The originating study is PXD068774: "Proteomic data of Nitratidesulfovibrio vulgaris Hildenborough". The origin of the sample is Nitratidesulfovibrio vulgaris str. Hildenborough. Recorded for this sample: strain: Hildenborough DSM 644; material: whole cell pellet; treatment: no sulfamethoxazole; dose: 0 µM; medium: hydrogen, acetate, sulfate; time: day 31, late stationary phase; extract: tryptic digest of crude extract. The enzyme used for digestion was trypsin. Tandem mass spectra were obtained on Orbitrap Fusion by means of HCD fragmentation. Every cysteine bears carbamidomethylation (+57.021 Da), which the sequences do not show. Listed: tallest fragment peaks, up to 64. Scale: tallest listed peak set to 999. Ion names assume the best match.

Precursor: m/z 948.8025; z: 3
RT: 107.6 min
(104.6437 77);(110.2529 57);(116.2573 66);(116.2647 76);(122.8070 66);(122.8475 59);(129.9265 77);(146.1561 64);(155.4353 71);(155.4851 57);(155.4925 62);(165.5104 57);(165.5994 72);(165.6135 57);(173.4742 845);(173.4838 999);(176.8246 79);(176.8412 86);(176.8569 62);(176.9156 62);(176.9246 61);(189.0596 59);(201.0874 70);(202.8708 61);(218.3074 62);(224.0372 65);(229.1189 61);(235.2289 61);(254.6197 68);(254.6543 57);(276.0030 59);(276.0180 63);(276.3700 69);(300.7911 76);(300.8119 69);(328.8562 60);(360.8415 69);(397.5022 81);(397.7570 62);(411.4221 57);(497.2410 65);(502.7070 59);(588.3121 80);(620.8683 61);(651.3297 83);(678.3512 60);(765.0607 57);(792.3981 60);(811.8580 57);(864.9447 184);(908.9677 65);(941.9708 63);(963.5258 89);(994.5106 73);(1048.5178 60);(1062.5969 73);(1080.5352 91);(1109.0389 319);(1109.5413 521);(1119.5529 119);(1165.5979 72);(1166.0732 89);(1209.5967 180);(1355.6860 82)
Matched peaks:
ion	m/z
b2	201.0874
b5-H2O	497.2410
y12++	678.3512
y7	792.3981
y15++	864.9447
y18++	994.5106
y9	1048.5178
y20++	1080.5352
y21++	1109.0389
y21++ isotope	1109.5413
y10	1119.5529
y22++	1165.5979
y12	1355.6860
Assignment: EAVQSLGGDATSPLYHVAQQGVAEFNR (0.90)
Modifications: none | Formula: C123H190N36O42 | Calculated mass: 2843.3838 Da | Error: +0.6 ppm | Cleavages seen: 10 of 26 | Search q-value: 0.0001 | Taxon: Nitratidesulfovibrio vulgaris